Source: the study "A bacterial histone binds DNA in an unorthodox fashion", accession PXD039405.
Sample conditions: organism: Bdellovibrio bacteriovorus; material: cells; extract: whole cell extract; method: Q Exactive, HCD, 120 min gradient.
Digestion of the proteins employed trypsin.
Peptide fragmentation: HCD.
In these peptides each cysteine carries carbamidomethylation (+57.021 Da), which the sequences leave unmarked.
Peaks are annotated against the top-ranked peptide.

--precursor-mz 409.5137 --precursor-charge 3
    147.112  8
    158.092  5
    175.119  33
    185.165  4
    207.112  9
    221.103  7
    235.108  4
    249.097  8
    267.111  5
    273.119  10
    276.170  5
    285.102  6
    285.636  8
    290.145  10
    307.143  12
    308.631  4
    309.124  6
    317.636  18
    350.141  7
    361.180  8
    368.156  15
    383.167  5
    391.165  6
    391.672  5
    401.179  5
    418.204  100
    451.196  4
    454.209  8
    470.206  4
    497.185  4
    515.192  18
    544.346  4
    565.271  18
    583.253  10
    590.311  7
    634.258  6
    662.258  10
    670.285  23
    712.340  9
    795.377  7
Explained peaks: y1-NH3 (158.092); y1 (175.119); b4-H2O^2 (249.097); y2-NH3 (273.119); int. HM[Oxidation] (285.102); y2 (290.145); b3-H2O (350.141); y3 (361.180); b3 (368.156); y4-NH3 (401.179); y4 (418.204); b4-H2O (497.185); b4 (515.192); y5 (565.271); b5 (662.258); y6 (712.340); y7-CH4SO (795.377)
Putative peptide: TEHM[Oxidation]FFGADR
Confidence in the match: 99%
Modifications: oxidation on M4; Calculated mass: 1225.5186 Da; Error: +0.5 ppm; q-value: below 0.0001; Order not fixed by the main ion series: T1-H3